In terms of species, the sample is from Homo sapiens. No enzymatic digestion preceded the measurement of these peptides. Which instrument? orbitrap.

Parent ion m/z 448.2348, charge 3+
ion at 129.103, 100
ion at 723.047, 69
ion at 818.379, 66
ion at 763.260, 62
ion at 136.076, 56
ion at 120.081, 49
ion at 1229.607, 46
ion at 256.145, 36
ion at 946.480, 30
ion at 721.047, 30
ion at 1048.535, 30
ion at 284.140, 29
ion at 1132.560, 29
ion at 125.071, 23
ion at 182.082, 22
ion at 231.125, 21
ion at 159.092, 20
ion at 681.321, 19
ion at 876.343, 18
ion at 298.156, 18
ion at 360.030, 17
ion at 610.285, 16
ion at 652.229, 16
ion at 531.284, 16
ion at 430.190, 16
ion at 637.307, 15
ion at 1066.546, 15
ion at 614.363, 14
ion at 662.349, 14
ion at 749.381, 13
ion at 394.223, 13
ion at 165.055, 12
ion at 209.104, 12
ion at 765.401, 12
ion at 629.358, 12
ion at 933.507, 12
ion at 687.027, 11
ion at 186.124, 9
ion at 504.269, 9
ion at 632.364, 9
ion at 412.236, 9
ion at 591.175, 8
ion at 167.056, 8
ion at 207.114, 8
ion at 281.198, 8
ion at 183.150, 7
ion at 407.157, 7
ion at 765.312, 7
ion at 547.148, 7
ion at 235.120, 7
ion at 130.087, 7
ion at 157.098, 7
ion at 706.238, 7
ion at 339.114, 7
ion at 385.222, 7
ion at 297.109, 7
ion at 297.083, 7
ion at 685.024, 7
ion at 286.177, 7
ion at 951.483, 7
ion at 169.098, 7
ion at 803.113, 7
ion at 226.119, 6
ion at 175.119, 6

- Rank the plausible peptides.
  IPWKHAGKQDY (very strong, 99%)

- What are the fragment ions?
  136.076 imm. Y
159.092 imm. W
182.082 y1
183.150 a2
297.109 y2
385.222 int(AGKQ)
394.223 int(KHAG)
407.157 y3-H2O
412.236 int(PWK)
610.285 y5
681.321 y6
818.379 y7
946.480 y8
1132.560 y9
1229.607 y10

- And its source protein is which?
  Interferon regulatory factor 4 (IRF4, Q15306), residues 52 to 62; the same sequence is also encoded elsewhere (other genes: 1).

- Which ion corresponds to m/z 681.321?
  The ion at m/z 681.321 is y6, corresponding to the last 6 residues (AGKQDY), charge 1+.